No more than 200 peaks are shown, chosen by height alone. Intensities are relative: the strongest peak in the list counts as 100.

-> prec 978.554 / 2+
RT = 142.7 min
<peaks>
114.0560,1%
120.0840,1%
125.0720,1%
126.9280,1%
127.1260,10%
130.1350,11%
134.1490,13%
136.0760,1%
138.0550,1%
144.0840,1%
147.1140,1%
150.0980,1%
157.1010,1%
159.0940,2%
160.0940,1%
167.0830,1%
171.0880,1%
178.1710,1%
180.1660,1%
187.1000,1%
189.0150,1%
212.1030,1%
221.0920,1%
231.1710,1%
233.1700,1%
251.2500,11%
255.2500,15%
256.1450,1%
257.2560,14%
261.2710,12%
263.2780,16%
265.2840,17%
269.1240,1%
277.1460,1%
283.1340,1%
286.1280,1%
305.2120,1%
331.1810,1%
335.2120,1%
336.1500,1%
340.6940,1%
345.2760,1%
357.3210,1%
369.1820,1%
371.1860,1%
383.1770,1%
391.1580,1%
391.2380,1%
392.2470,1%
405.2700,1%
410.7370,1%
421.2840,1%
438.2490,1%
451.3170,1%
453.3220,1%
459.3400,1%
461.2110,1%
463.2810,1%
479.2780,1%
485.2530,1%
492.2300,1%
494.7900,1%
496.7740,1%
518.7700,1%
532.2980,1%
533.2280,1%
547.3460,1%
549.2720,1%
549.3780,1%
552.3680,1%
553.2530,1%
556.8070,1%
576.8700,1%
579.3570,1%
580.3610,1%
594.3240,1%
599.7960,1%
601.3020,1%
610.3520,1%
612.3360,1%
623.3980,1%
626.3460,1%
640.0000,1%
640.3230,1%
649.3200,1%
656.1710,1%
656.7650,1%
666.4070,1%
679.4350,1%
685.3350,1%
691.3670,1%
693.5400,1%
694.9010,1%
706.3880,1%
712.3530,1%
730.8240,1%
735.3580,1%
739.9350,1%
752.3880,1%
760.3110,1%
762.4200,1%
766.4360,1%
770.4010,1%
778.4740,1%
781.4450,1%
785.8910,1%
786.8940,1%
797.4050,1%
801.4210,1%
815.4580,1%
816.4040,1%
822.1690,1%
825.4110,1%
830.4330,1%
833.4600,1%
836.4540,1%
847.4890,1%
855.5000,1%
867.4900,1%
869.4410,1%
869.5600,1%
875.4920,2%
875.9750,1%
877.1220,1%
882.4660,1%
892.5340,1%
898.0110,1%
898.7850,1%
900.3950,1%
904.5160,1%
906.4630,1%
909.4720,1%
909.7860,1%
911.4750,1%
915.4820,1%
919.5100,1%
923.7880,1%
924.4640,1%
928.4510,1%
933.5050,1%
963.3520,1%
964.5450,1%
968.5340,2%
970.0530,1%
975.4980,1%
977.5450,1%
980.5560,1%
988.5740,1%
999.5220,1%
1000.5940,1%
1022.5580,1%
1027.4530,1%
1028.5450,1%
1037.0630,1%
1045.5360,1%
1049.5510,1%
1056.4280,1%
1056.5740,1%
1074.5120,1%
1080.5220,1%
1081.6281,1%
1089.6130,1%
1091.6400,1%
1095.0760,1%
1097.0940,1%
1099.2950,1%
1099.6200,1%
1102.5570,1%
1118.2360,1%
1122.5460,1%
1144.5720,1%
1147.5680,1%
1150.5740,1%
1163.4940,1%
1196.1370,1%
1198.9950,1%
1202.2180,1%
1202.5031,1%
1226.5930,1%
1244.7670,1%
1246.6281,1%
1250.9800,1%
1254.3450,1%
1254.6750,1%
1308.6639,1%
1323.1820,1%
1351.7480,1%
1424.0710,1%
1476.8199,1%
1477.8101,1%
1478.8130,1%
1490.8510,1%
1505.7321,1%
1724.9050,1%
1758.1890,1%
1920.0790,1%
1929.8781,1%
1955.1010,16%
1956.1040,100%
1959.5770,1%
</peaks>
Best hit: (tmtpro)-SSPWLITTWEK(tmtpro) (good, 90%)
Modified residues: a TMTpro tag on the N-terminus and a TMTpro tag on K11
Chemical formula: C80[13C]14H144N16[15N]4O24
Calculated monoisotopic mass: 1955.1013 Da
Explained intensity: 52%
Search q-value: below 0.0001
Observed mass: 1955.093 Da
Labelled peaks: 451.3170 (y1 +K(tmtpro)), 580.3610 (y2 +E), 766.4360 (y3 +W), 867.4900 (y4 +T), 968.5340 (y5 +T), 1081.6281 (y6 +I), 1477.8101 (y9 +PWL), 392.2470 (b1 +(tmtpro)-S), 479.2780 (b2 +S), 762.4200 (b4 +PW), 875.4920 (b5 +L), 988.5740 (b6 +I), 1089.6130 (b7 +T), 970.0530 (p-NH3++), 1956.1040 (p), 159.0940 (W immonium), 305.2120 (tag ion), 127.1260 (reporter ion), 130.1350 (reporter ion), 134.1490 (reporter ion), 1478.8130 (y9 M+1)

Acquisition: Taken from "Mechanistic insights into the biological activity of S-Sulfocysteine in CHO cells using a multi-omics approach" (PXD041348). Biological source: Cricetulus griseus. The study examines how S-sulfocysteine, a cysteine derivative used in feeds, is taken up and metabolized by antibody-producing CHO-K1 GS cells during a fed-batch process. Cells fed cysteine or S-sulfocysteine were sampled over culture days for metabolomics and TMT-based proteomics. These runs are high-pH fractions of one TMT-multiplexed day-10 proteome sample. The sample: run type: fraction series; strain: CHO-K1 GS; material: cells; extract: tryptic peptides, high pH reversed-phase fraction; fraction: fraction 4. Enzymatic digestion was performed using trypsin. Which instrument? timsTOF Pro.